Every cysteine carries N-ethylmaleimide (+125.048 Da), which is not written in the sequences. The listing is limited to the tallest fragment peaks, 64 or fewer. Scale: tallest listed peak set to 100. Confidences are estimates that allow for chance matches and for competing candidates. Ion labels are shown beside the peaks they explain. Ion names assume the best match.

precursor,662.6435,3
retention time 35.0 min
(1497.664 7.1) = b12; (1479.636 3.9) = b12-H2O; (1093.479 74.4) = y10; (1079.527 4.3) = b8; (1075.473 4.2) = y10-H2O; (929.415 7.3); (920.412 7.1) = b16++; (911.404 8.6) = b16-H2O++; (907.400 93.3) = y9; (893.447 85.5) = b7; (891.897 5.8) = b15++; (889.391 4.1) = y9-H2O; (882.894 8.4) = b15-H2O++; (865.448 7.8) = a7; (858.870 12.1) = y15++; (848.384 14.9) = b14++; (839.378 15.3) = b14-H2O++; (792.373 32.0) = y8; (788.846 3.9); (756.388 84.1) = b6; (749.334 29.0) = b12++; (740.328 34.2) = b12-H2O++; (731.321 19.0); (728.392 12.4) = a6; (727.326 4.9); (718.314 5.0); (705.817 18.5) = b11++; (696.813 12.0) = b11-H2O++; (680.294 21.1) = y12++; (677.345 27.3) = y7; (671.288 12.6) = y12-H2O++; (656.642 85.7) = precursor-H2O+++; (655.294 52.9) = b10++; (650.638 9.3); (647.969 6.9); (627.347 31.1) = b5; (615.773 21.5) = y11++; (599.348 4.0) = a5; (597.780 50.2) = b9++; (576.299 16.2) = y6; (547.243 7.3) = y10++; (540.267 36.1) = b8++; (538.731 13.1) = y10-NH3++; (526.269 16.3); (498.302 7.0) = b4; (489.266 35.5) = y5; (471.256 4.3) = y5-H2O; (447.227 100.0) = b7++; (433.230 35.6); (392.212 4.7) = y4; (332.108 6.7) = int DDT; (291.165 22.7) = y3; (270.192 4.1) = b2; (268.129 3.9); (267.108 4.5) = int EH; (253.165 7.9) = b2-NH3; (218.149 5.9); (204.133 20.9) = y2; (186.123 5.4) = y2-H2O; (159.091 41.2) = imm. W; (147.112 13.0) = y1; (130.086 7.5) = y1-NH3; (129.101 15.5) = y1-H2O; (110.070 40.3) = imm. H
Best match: IRVEEEHWDDTSPTSGK (high)
Modifications: none | Elemental formula: C84H128N24O32 | Calculated monoisotopic mass: 1984.9126 Da | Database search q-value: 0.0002 | Order not shown by the fragments: I1-R2, V3-E4

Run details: Organisms in this study: Yarrowia lipolytica and Rhodotorula toruloides. Sample conditions: strain: IFO0880; material: cells; method: label-free data-dependent acquisition, Orbitrap Fusion Lumos. The proteins were cleaved with trypsin. Acquired with HCD fragmentation.